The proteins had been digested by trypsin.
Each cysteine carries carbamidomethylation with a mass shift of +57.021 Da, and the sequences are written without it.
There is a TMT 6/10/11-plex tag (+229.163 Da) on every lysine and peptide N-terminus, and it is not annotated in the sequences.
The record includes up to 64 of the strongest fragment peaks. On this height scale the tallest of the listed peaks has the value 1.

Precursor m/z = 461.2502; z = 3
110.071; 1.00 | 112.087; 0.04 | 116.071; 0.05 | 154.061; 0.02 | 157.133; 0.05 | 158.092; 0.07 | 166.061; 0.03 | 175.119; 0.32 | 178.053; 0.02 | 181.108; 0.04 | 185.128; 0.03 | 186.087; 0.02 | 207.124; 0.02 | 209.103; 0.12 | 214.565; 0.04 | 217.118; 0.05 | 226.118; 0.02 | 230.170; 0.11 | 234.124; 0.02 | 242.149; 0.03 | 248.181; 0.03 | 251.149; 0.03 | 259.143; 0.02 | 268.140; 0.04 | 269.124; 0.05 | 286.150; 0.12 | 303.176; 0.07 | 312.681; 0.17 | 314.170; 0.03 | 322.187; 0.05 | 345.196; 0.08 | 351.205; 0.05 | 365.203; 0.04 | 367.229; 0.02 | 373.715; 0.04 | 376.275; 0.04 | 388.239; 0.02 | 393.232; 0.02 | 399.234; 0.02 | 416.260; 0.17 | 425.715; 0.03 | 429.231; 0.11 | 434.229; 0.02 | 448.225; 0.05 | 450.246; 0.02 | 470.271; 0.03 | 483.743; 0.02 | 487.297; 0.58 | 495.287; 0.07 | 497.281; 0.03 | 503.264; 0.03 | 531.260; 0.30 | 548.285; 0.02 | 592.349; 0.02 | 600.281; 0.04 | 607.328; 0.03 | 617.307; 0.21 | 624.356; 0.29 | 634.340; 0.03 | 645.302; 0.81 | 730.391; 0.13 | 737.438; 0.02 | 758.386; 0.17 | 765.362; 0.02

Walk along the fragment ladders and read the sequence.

From precursor m/z 461.2502 and charge 3+, the neutral mass comes to 1380.729 Da.

y ladder (C-terminus first), start = water + proton (19.018):
y1 175.119: +156.101 = R
y2 303.176: +128.057 = Q
y3 416.260: +113.084 = L/I
y4 487.297: +71.037 = A
y5 624.356: +137.059 = H
y6 737.438: +113.082 = L/I
From the last y ion up to MH+: 644.30 = an unassigned stretch

The b series goes from the N-terminus, and its starting value is a proton (1.007):
b1 345.196: +344.189 = D with the terminal +229.16
b(n) 531.260: +186.064 = a gap that may be W, or A + D, or E + G (this step gives no order)
b(n) 645.302: +114.042 = N
b(n) 758.386: +113.084 = L/I

Result: D<gap 186.064>NLHALQR, incomplete where a mass is shown. L stands for leucine or isoleucine, which have the same mass.

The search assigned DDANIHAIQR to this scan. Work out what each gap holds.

The gap of 186.064 is DA, calculated 186.064.
The whole peptide comes to 1380.731 Da, against 1380.729 measured.

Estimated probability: 0.99
Marked peaks:
- immonium H, 110.071
- immonium R-NH3, 112.087
- int AI-CO, 157.133
- y1-NH3, 158.092
- y1, 175.119
- int HA-CO, 181.108
- int AI, 185.128
- int AN, 186.087
- int HA, 209.103
- intact tag, 230.170
- int IQ, 242.149
- int IH, 251.149
- y2-NH3, 286.150
- y2, 303.176
- y5²⁺, 312.681
- int IHA, 322.187
- b1, 345.196
- y3-NH3, 399.234
- y3, 416.260
- b6²⁺, 448.225
- int HAIQ, 450.246
- y4-NH3, 470.271
- b7²⁺, 483.743
- y4, 487.297
- a3, 503.264
- b3, 531.260
- y5-NH3, 607.328
- a4, 617.307
- y5, 624.356
- b4, 645.302
- a5, 730.391
- y6, 737.438
- b5, 758.386